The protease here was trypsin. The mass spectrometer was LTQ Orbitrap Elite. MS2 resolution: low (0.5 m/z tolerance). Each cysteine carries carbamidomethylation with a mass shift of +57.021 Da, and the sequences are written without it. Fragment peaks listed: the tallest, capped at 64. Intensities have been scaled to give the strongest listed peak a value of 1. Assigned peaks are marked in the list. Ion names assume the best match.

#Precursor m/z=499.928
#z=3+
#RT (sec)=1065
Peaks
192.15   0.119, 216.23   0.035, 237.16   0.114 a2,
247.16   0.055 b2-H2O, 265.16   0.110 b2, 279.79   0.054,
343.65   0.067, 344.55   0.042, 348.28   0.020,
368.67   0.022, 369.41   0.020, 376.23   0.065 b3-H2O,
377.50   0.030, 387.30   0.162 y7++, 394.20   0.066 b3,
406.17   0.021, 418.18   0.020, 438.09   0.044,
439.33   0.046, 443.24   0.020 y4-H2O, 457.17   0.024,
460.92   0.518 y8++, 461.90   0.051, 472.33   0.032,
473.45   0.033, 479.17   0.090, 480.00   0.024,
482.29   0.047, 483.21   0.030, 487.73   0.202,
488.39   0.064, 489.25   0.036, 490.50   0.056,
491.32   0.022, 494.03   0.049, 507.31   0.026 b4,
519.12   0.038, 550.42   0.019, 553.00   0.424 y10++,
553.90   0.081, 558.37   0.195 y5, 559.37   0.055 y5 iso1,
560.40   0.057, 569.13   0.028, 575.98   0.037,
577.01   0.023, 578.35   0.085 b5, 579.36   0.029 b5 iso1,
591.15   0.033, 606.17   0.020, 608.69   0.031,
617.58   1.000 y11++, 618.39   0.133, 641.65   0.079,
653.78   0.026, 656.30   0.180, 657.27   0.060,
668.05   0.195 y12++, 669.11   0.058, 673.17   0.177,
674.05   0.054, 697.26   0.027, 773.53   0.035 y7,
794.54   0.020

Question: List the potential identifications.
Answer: YTELAFSKPQASR
ID confidence: 99%
Not ruled out: none in contention

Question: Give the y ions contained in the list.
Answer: y5, y7, y8, y10, y11 and y12.